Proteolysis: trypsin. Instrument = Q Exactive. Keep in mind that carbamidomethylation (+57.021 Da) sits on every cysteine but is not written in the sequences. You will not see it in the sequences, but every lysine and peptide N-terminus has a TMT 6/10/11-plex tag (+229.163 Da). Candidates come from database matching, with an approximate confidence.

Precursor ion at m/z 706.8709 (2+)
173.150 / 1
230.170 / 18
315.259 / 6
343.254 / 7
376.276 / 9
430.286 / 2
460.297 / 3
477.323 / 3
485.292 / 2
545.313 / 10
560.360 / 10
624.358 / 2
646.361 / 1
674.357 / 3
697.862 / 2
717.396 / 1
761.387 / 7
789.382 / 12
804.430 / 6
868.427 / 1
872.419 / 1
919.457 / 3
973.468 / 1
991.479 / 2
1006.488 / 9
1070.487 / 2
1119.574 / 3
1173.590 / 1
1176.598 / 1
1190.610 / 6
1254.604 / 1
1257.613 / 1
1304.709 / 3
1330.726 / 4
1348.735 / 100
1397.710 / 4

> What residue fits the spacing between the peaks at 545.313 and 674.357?
A difference of 129.044 is observed; it matches glutamate (E), residue mass 129.043.

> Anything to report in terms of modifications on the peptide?
Yes, the peptide bears oxidation on M6.

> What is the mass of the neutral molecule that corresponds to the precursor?
From (m/z − 1.00728) × 2 we get 1411.727 Da.

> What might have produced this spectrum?
* ISDEDM[Oxidation]TK	confident, 99%

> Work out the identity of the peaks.
376.276 = y1+, 477.323 = y2+, 624.358 = y3+, 868.427 = y5+, 1070.487 = y7+, 343.254 = b1+, 430.286 = b2+, 545.313 = b3+, 674.357 = b4+, 789.382 = b5+, 460.297 = y2-NH3+, 560.360 = y3-CH4SO+, 804.430 = y5-CH4SO+, 919.457 = y6-CH4SO+, 1006.488 = y7-CH4SO+, 872.419 = b6-CH4SO+, 973.468 = b7-CH4SO+, 315.259 = a1+, 646.361 = a4+, 761.387 = a5+, 697.862 = precursor-H2O++, 230.170 = tag ion

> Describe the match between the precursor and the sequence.
Referenced to the computed m/z of 706.8708, the error is +0.1 ppm.

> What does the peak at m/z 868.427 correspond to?
The ion y5+ gives the peak at m/z 868.427; it corresponds to the last 5 residues (EDMTK), charge 1+.